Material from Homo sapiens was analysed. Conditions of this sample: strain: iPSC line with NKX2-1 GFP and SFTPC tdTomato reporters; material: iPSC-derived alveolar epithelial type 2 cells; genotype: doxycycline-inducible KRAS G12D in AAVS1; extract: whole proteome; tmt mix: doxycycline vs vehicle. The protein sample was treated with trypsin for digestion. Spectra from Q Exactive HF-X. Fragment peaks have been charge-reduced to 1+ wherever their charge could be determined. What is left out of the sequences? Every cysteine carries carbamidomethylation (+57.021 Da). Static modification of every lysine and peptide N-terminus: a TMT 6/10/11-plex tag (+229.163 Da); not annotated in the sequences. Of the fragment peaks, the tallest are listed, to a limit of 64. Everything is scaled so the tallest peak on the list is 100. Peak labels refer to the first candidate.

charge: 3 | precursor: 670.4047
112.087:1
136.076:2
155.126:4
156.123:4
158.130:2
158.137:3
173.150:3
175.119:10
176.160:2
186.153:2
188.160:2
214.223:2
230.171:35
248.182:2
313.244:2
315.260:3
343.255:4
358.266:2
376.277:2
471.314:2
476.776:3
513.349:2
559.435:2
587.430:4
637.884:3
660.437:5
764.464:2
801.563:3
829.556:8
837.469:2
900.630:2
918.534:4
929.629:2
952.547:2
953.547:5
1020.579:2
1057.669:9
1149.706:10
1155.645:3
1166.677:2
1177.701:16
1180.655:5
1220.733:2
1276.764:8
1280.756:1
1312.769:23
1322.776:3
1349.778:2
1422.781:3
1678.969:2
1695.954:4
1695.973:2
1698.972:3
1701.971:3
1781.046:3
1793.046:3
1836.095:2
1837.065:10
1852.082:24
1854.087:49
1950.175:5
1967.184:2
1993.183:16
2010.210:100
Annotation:
m/z 230.171: whole tag
m/z 175.119: y1
m/z 1057.669: b5
m/z 829.556: b3
m/z 1180.655: y7
m/z 660.437: y3
m/z 587.430: b1
m/z 476.776: y5++
m/z 1422.781: y9
m/z 801.563: a3
m/z 1349.778: b7
m/z 1220.733: b6
m/z 559.435: a1
m/z 136.076: Imm-Y
m/z 952.547: y5
m/z 112.087: Imm-R-NH3
Rank 1: KLEVEYEQKR
ID confidence: fairly confident, 90%
Mods: only the fixed ones | Cleavages seen: 6 of 9 | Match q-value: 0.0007 | Measured neutral mass: 2008.192 Da | Order not fixed by the main ion series: L2-E3, V4-E5, Q8-K9